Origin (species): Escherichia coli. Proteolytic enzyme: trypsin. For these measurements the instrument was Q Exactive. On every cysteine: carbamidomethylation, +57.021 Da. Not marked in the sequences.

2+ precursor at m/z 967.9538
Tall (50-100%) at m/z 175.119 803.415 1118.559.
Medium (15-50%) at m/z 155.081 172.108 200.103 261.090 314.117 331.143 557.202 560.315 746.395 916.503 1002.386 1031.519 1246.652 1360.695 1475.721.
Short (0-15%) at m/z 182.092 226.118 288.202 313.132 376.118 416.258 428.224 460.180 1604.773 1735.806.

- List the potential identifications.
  {"QAMEDNKSDIGWGSQIR": "confident"}

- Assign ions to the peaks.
  a2+	172.108
y1+	175.119
b2-H2O+	182.092
b2+	200.103
internal ME	261.090
y2+	288.202
b3-H2O+	313.132
b3-NH3+	314.117
b3+	331.143
internal MED	376.118
y3+	416.258
b5-H2O+	557.202
y5+	560.315
y6+	746.395
y7+	803.415
y8+	916.503
b9-NH3+	1002.386
y9+	1031.519
y10+	1118.559
y11+	1246.652
y12+	1360.695
y13+	1475.721
y14+	1604.773
y15+	1735.806

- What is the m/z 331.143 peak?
  m/z 331.143 corresponds to b3+, i.e. the first 3 residues (QAM), charge 1+.

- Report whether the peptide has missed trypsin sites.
  1, on the C-terminal side of K7.

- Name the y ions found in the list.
  y1, y2, y3, y5, y6, y7, y8, y9, y10, y11, y12, y13, y14 and y15.